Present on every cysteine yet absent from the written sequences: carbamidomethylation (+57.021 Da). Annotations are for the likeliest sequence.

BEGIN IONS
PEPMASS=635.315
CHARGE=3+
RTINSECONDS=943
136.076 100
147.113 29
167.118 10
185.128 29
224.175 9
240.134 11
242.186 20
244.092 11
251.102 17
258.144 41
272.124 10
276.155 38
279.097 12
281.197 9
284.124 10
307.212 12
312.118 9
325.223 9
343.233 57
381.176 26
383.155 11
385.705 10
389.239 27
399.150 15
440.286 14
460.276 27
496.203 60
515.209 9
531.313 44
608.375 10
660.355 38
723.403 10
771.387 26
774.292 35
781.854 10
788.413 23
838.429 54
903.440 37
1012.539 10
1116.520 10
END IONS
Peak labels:
imm Y: 136.076
y1: 147.113
AI internal: 185.128
b2-H2O: 224.175
b2: 242.186
DQ internal: 244.092
DY-CO internal: 251.102
y2-H2O: 258.144
EAA internal: 272.124
y2: 276.155
DY internal: 279.097
PAD internal: 284.124
b3-H2O: 325.223
b3: 343.233
PPAD internal: 381.176
y7-H2O^2: 385.705
y3: 389.239
PADD internal: 399.150
b4: 440.286
y4: 460.276
PPADD internal: 496.203
y5: 531.313
b6: 608.375
y6: 660.355
b7: 723.403
y7-NH3: 771.387
y7: 788.413
b8: 838.429
y8: 903.440
b10: 1116.520
Possible sequences:
  KLTPPADDYDQEAAIEK: high, 99%
Formula: C83H130N20O31; Bond coverage: 14 of 16; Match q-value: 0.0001; Protein: Large ribosomal subunit protein uL3 (rpl3, O26110); Taxon: Methanothermobacter thermautotrophicus; Precursor neutral mass: 1902.923 Da; Order not fixed by the main ion series: K1-L2, P5-A6

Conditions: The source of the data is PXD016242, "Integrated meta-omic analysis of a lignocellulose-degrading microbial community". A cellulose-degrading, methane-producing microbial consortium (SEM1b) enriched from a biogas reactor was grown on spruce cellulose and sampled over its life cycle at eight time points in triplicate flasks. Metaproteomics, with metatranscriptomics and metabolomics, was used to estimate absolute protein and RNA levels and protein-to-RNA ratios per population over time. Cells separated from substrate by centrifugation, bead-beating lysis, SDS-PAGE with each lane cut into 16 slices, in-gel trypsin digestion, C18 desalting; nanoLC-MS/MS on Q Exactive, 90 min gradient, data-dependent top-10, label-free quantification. Sample conditions: organism: SEM1b microbial consortium (Ruminiclostridium thermocellum, Coprothermobacter proteolyticus, Methanothermobacter thermautotrophicus and others); material: cells from culture; medium: spruce cellulose medium; time: 13 h. The digest was prepared with trypsin. Setup: Q Exactive, HCD.